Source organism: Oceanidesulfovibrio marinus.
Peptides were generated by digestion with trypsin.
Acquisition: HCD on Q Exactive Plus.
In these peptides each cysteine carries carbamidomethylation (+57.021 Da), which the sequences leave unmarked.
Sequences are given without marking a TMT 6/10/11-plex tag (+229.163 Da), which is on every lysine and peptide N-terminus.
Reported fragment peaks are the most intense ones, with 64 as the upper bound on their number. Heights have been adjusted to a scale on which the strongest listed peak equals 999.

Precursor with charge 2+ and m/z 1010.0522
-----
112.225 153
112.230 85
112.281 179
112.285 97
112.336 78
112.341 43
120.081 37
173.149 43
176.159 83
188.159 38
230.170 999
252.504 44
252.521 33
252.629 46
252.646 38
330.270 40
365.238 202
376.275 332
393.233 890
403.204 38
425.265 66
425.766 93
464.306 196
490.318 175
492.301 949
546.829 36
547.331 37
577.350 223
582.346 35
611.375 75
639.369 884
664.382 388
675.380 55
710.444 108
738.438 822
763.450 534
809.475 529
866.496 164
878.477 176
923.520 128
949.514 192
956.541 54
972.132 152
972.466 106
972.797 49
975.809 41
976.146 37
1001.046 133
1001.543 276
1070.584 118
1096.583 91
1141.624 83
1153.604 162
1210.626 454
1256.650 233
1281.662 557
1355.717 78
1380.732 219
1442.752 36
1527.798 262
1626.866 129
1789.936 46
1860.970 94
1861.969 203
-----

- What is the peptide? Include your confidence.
  YVFVAGGFADVSSNK
Confidence: 99%
Other possibilities: none close

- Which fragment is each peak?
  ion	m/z
y1	376.28
y2	490.32
y3	577.35
y4	664.38
y5	763.45
y6	878.48
y7	949.51
y8	1096.58
y9	1153.60
y10	1210.63
y11	1281.66
y12	1380.73
y13	1527.80
y14	1626.87
b1	393.23
b2	492.30
b3	639.37
b4	738.44
b5	809.48
b6	866.50
b7	923.52
b8	1070.58
b9	1141.62
b10	1256.65
b11	1355.72
b12	1442.75
a1	365.24
a2	464.31
a3	611.38
a4	710.44
precursor-H2O++	1001.05
precursor-NH3++	1001.54
imm(F)	120.08
tag ion	230.17

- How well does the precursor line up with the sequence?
  The error is +1.0 ppm relative to the theoretical m/z of 1010.0512.

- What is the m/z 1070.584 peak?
  Peak m/z 1070.584 -> b8: the first 8 residues (YVFVAGGF), charge 1+.